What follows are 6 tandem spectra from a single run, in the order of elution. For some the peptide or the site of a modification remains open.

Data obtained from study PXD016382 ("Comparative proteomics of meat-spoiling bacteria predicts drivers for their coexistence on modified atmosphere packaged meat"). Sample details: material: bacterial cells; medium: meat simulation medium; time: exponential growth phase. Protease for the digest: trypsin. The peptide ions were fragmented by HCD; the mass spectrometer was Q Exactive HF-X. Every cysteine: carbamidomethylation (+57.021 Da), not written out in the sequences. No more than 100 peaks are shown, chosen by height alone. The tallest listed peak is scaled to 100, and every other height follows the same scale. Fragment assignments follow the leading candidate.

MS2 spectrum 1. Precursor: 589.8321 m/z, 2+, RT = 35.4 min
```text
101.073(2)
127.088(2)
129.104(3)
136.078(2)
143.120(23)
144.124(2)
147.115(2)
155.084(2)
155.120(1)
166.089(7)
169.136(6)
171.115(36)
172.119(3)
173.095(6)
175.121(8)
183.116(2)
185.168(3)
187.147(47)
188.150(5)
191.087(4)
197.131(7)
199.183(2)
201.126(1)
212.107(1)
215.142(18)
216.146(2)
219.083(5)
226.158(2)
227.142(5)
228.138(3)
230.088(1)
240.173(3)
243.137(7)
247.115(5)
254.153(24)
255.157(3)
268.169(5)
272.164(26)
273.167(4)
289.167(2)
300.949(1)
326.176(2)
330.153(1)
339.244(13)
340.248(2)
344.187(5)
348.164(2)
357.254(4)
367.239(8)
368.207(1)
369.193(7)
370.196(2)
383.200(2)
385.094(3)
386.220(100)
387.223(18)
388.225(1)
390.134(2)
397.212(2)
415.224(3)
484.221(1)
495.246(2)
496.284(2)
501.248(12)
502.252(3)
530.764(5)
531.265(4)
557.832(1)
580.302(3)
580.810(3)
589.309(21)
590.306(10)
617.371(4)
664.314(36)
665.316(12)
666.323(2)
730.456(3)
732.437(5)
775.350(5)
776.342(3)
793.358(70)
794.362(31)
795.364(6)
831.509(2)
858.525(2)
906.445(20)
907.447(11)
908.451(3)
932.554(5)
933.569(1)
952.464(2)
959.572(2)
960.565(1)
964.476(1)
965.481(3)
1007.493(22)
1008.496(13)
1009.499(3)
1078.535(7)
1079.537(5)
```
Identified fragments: no assignments
Peptide call: unknown

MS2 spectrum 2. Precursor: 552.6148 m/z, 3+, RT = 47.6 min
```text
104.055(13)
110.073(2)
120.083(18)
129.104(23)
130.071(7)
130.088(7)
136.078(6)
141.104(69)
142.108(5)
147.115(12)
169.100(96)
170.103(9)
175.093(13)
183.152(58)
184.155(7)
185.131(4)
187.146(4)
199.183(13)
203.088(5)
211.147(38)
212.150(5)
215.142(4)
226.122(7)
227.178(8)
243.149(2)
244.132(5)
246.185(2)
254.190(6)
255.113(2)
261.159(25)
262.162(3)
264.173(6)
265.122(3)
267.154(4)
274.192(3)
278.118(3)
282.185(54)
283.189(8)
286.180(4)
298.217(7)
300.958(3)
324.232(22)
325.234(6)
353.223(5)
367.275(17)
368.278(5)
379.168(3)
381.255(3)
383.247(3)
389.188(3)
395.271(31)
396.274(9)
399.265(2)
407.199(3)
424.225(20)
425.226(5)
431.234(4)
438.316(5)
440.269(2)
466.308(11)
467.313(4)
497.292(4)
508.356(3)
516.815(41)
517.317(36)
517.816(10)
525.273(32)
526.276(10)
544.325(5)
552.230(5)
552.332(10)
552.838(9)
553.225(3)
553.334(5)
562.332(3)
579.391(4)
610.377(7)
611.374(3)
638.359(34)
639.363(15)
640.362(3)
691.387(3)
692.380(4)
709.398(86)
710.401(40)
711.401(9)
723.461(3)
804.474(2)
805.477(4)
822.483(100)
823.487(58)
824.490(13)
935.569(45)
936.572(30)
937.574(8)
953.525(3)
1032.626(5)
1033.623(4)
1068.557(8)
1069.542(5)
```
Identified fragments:
| m/z | ion |
|---|---|
| 147.115 | y1 |
| 246.185 | y2 |
| 383.247 | y3 |
| 497.292 | y4 |
| 610.377 | y5 |
| 723.461 | y6 |
| 953.525 | y8 |
| 1068.557 | y9 |
| 203.088 | b2 |
| 129.104 | y1-18 |
| 130.088 | y1-17 |
| 175.093 | a2 |
| 104.055 | immonium M |
| 110.073 | immonium H |
Peptide call: MAGNTLDN(+0.98)DILNHVK (prob. 90%)
Calculated monoisotopic mass: 1654.7985 Da; Protein match: Cell shape-determining protein MreB (mbl, A0A1D2JY36); Order taken from the database: M1-A2, G3-L6, N8-D9

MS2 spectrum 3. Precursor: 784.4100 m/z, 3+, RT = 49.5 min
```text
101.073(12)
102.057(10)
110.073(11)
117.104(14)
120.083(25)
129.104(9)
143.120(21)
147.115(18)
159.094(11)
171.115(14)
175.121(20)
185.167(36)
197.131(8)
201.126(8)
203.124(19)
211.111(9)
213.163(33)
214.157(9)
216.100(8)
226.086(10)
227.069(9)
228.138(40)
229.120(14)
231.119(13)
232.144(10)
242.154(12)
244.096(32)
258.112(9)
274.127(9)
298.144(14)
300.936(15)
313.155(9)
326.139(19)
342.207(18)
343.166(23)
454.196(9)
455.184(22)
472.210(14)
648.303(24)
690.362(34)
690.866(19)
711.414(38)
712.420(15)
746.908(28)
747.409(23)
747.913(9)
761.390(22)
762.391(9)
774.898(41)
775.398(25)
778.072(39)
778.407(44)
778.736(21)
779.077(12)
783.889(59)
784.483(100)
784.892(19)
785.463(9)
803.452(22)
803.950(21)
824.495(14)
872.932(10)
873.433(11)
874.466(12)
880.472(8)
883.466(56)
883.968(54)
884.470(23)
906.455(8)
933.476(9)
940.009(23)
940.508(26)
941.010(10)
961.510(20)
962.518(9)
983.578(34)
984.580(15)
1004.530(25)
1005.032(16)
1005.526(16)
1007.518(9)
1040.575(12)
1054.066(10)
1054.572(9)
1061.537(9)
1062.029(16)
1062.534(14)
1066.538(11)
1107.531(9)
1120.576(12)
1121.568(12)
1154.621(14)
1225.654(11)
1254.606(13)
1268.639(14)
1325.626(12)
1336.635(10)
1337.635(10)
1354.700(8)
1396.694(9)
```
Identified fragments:
| m/z | ion |
|---|---|
| 175.121 | y1 |
| 983.578 | y9 |
| 690.362 | y13^2 |
| 746.908 | y14^2 |
| 803.452 | y15^2 |
| 883.466 | y16^2 |
| 940.009 | y17^2 |
| 1004.530 | y18^2 |
| 1054.066 | y19^2 |
| 244.096 | b2 |
| 343.166 | b3 |
| 472.210 | b4 |
| 874.466 | y16-18^2 |
| 226.086 | b2-18 |
| 227.069 | b2-17 |
| 326.139 | b3-17 |
| 454.196 | b4-18 |
| 455.184 | b4-17 |
| 101.073 | a1 |
| 216.100 | a2 |
| 778.072 | parent-18^3 |
| 342.207 | internal VEI |
| 102.057 | immonium E |
| 110.073 | immonium H |
| 690.866 | y13^2+i |
| 747.409 | y14^2+i |
| 747.913 | y14^2+2i |
| 778.407 | parent-18^3+i |
| 778.736 | parent-18^3+2i |
| 779.077 | parent-18^3+3i |
| 803.950 | y15^2+i |
| 883.968 | y16^2+i |
| 884.470 | y16^2+2i |
| 940.508 | y17^2+i |
| 941.010 | y17^2+2i |
| 984.580 | y9+i |
| 1005.032 | y18^2+i |
| 1005.526 | y18^2+2i |
| 1054.572 | y19^2+i |
Peptide call: QDVEICIISGDHPQTVAQIAR isolated at M+1 (prob. 99%)
Calculated monoisotopic mass: 2349.1747 Da; Order taken from the database: Q1-D2, S9-H12, P13-A20

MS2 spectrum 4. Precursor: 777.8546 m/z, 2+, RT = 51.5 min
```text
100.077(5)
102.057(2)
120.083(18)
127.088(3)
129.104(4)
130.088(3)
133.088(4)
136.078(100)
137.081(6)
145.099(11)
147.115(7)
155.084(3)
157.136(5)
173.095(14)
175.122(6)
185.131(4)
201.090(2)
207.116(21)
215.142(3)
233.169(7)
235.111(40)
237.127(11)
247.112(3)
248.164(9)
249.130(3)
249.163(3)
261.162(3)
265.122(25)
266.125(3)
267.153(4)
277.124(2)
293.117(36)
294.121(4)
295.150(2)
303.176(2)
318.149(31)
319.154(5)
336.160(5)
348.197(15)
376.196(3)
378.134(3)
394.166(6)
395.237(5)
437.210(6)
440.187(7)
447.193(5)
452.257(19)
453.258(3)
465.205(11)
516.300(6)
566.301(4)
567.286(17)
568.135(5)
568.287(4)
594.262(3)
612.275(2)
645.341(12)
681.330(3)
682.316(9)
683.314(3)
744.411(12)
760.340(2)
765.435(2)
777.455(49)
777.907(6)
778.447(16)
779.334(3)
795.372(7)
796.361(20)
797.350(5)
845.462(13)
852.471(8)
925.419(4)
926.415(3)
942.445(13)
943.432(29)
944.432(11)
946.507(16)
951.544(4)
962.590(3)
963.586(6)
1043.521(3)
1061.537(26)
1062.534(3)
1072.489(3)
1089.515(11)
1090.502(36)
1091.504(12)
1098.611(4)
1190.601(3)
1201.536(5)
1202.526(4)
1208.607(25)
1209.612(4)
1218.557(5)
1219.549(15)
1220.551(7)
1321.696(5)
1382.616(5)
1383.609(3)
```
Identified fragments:
| m/z | ion |
|---|---|
| 147.115 | y1 |
| 248.164 | y2 |
| 395.237 | y3 |
| 452.257 | y4 |
| 567.286 | y5 |
| 682.316 | y6 |
| 796.361 | y7 |
| 943.432 | y8 |
| 1090.502 | y9 |
| 1219.549 | y10 |
| 1382.616 | y11 |
| 173.095 | b2 |
| 336.160 | b3 |
| 465.205 | b4 |
| 612.275 | b5 |
| 129.104 | y1-18 |
| 130.088 | y1-17 |
| 925.419 | y8-18 |
| 1072.489 | y9-18 |
| 1201.536 | y10-18 |
| 155.084 | b2-18 |
| 318.149 | b3-18 |
| 447.193 | b4-18 |
| 594.262 | b5-18 |
| 145.099 | a2 |
| 437.210 | a4 |
| 237.127 | internal TY-28 |
| 247.112 | internal TY-18 |
| 265.122 | internal TY |
| 267.153 | internal FF-28 |
| 277.124 | internal EF |
| 293.117 | internal YE |
| 295.150 | internal FF |
| 394.166 | internal TYE |
| 440.187 | internal YEF |
| 102.057 | immonium E |
| 120.083 | immonium F |
| 136.078 | immonium Y |
| 137.081 | immonium Y+i |
| 266.125 | internal TY+i |
| 294.121 | internal YE+i |
| 319.154 | b3-18+i |
| 453.258 | y4+i |
| 568.287 | y5+i |
| 683.314 | y6+i |
| 926.415 | y8-18+i |
| 944.432 | y8+i |
| 1091.504 | y9+i |
| 1220.551 | y10+i |
| 1383.609 | y11+i |
Peptide call: ATYEFFNDN(+0.98)GFTK (prob. 90%); or ATYEFFN(+0.98)DNGFTK (prob. 5%)
Positional isomers that this scan does not fully resolve.
Calculated monoisotopic mass: 1553.6674 Da; Order taken from the database: A1-T2

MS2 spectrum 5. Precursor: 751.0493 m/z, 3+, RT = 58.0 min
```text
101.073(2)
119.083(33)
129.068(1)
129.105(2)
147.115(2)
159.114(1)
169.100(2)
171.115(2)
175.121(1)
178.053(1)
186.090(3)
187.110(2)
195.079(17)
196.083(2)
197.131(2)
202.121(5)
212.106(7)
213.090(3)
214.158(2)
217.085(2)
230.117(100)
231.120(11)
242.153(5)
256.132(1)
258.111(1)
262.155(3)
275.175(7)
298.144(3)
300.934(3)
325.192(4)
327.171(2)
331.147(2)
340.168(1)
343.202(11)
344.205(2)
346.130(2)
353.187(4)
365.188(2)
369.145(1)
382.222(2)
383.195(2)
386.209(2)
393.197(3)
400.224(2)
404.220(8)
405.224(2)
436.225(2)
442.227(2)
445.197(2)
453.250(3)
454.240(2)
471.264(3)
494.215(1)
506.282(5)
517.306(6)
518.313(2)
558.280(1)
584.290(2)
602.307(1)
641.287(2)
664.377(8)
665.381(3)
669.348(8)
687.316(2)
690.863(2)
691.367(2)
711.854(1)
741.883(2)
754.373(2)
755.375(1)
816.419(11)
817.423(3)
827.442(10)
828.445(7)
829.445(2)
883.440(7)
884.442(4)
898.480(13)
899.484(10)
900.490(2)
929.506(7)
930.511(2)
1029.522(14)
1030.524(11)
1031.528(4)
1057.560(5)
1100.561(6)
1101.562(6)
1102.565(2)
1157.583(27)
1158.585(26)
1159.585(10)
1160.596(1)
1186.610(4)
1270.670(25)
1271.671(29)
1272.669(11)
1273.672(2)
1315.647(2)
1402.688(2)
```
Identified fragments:
| m/z | ion |
|---|---|
| 175.121 | y1 |
| 558.280 | y4 |
| 687.316 | y5 |
| 883.440 | y7 |
| 442.227 | y7^2 |
| 186.090 | b2 |
| 584.290 | b10^2 |
| 1029.522 | b18-18^2 |
| 101.073 | immonium Q |
| 884.442 | y7+i |
Peptide call: GQVIHWDSPFSIPVEGYYR isolated at M+1 (prob. 60%)

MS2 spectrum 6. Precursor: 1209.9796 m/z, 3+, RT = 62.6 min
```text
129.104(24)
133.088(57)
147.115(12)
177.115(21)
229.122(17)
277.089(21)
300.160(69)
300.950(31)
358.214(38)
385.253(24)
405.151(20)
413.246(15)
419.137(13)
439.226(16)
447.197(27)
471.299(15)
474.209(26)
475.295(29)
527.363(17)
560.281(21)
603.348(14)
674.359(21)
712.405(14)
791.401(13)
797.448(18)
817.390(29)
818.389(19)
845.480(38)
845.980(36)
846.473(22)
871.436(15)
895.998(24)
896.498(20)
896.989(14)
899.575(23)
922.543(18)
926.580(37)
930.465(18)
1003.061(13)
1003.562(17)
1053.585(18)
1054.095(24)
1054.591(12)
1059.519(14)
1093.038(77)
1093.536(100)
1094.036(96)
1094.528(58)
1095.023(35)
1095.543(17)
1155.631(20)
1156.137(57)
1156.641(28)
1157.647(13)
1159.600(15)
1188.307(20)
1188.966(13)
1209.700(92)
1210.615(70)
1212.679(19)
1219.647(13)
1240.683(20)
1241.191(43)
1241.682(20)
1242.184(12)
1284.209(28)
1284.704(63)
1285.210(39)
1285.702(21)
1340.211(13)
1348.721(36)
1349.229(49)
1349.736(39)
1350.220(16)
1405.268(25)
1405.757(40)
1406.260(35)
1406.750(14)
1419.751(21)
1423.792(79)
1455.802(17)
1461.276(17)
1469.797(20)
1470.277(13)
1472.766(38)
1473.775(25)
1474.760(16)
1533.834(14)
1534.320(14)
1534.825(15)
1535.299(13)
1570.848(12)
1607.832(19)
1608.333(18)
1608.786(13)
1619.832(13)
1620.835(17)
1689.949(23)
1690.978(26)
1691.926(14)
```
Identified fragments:
| m/z | ion |
|---|---|
| 147.115 | y1 |
| 475.295 | y4 |
| 899.575 | y8 |
| 1455.802 | y14 |
| 1689.949 | y16 |
| 845.480 | y16^2 |
| 895.998 | y17^2 |
| 1003.061 | y19^2 |
| 1053.585 | y20^2 |
| 1155.631 | y22^2 |
| 1240.683 | y24^2 |
| 1284.209 | y25^2 |
| 1348.721 | y26^2 |
| 1405.268 | y27^2 |
| 1533.834 | y29^2 |
| 229.122 | b2 |
| 300.160 | b3 |
| 413.246 | b4 |
| 560.281 | b5 |
| 817.390 | b7 |
| 930.465 | b8 |
| 1059.519 | b9 |
| 129.104 | y1-18 |
| 1340.211 | y26-17^2 |
| 385.253 | a4 |
| 405.151 | internal M(+15.99)EQ |
| 447.197 | internal DAIM(+15.99) |
| 818.389 | b7+i |
| 845.980 | y16^2+i |
| 896.498 | y17^2+i |
| 1003.562 | y19^2+i |
| 1054.095 | y20^2+i |
| 1054.591 | y20^2+2i |
| 1156.137 | y22^2+i |
| 1156.641 | y22^2+2i |
| 1241.191 | y24^2+i |
| 1284.704 | y25^2+i |
| 1285.210 | y25^2+2i |
| 1285.702 | y25^2+3i |
| 1349.229 | y26^2+i |
| 1349.736 | y26^2+2i |
| 1405.757 | y27^2+i |
| 1406.260 | y27^2+2i |
| 1406.750 | y27^2+3i |
Peptide call: LDAIM(+15.99)EQLESGLGFTTLTPHGGALEEPITIQSIK isolated at M+2 (prob. 99%)
Calculated monoisotopic mass: 3624.8597 Da; Protein match: DNA-directed RNA polymerase subunit beta (rpoB, A0A1D2JV75); Order taken from the database: L1-D2, E6-Q7, G11-L12, G13-F14, T16-L17, P19-H20, G21-E26, P27-I30, Q31-I33